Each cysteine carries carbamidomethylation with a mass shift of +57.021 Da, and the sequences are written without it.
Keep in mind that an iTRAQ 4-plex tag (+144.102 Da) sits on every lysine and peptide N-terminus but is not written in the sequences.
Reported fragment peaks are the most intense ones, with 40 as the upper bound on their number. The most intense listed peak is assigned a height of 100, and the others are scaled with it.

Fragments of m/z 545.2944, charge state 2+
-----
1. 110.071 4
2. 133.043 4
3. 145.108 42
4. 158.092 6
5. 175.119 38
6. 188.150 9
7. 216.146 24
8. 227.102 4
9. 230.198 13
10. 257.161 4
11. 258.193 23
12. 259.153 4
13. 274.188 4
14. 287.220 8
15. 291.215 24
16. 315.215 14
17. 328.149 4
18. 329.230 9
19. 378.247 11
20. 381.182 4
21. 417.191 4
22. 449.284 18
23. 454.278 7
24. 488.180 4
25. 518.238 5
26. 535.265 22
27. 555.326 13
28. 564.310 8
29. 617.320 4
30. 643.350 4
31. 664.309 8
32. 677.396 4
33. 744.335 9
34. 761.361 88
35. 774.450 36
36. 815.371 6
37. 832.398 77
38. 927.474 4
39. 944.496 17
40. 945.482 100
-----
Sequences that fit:
1. LAPETCVR (99%)
Modifications: only the fixed ones
Calculated monoisotopic mass: 1088.5770 Da
Cleavages seen: 6 of 7
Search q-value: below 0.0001
Protein match: Peroxisomal bifunctional enzyme (Ehhadh, Q9DBM2)
Residues: 226-233
Taxon: Mus musculus
Precursor neutral mass: 1088.574 Da
Annotated peaks: 175.119 y1, 274.188 y2, 535.265 y4, 664.309 y5, 761.361 y6, 381.182 y6++, 832.398 y7, 258.193 b1, 329.230 b2, 555.326 b4, 158.092 y1-NH3, 257.161 y2-NH3, 417.191 y3-NH3, 518.238 y4-NH3, 744.335 y6-NH3, 815.371 y7-NH3, 230.198 a1, 227.102 internal PE, 328.149 internal PET, 488.180 internal PETC, 133.043 Imm-C(cam), 145.108 intact tag

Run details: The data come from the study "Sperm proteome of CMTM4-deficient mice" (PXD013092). The specimen is from Mus musculus. Sample conditions: material: sperm; itraq mix: Cmtm4 knockout and wild type. The peptides result from digestion with trypsin. The data come from Q Exactive.